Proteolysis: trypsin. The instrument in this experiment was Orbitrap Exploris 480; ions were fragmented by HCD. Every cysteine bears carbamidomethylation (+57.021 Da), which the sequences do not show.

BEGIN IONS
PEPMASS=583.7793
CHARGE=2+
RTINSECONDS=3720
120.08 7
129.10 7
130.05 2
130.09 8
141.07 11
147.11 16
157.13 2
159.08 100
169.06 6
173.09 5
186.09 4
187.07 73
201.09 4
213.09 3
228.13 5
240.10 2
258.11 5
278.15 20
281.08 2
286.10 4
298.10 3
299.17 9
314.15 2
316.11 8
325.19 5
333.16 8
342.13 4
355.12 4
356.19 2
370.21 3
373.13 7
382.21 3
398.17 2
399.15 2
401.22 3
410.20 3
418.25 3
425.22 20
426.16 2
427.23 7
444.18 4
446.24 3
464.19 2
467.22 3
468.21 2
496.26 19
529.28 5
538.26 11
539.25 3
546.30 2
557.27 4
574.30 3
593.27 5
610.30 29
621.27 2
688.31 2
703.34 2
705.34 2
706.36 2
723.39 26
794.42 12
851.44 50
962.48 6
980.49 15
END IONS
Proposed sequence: DAEGALNAFMK
ID confidence: 99%
Modifications: none
Calculated mass: 1165.5438 Da
Error: +0.2 ppm
Share of listed intensity explained: 84%
Cleavages seen: 9 of 10
Measured neutral mass: 1165.544 Da
Order not fixed by the main ion series: D1-A2
Peak identities: 147.11 is y1 +K, 278.15 is y2 +M, 425.22 is y3 +F, 496.26 is y4 +A, 610.30 is y5 +N, 723.39 is y6 +L, 794.42 is y7 +A, 851.44 is y8 +G, 980.49 is y9 +E, 187.07 is b2 +DA, 316.11 is b3 +E, 373.13 is b4 +G, 444.18 is b5 +A, 129.10 is y1-H2O, 130.09 is y1-NH3, 593.27 is y5-NH3, 706.36 is y6-NH3, 962.48 is y9-H2O, 169.06 is b2-H2O, 298.10 is b3-H2O, 355.12 is b4-H2O, 426.16 is b5-H2O, 159.08 is a2, 173.09 is int. AE-CO, 186.09 is int. NA, 201.09 is int. AE, 228.13 is int. LN, 240.10 is int. AEG-H2O, 258.11 is int. AEG, 299.17 is int. ALN, 333.16 is int. NAF, 356.19 is int. GALN, 370.21 is int. ALNA, 446.24 is int. LNAF, 464.19 is int. NAFM, 120.08 is immonium F